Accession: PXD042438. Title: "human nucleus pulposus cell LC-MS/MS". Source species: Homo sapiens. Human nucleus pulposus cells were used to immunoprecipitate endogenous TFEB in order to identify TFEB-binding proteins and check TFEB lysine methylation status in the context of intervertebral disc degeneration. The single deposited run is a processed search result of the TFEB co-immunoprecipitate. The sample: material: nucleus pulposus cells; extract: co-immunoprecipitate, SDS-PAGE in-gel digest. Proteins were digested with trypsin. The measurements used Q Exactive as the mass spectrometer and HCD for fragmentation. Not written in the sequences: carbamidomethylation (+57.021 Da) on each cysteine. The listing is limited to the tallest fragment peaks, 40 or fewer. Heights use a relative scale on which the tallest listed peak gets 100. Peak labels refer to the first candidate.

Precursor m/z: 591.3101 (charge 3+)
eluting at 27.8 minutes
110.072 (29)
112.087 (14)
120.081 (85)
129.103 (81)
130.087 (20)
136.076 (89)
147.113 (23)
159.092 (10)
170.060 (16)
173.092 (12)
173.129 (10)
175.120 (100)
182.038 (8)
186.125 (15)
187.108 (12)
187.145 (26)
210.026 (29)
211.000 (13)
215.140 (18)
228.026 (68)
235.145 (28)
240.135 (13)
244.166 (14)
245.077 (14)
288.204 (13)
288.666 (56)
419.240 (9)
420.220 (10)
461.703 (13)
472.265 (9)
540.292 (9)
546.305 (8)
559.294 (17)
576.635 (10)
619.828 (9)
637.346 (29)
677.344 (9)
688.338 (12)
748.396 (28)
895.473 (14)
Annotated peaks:
  112.087 immonium R-NH3
  120.081 immonium F
  136.076 immonium Y
  173.092 internal TA
  175.120 y1
  187.145 internal TL-CO
  215.140 internal TL
  235.145 a2
  288.666 y5^2
  419.240 b3
  472.265 y4-NH3
  559.294 y5-NH3
  619.828 y11^2
  677.344 y12^2
  688.338 y6-NH3
  748.396 b6
  895.473 b7
Proposed sequence: YVRDTLFTAESGTRR (prob. 0.90)
Modifications: none
Theoretical neutral mass: 1770.9013 Da
Precursor mass error: +4.0 ppm
Organism: Homo sapiens
Neutral mass: 1770.908 Da
Order not shown by the fragments: Y1-R3, T5-L6, T8-E10, S11-R14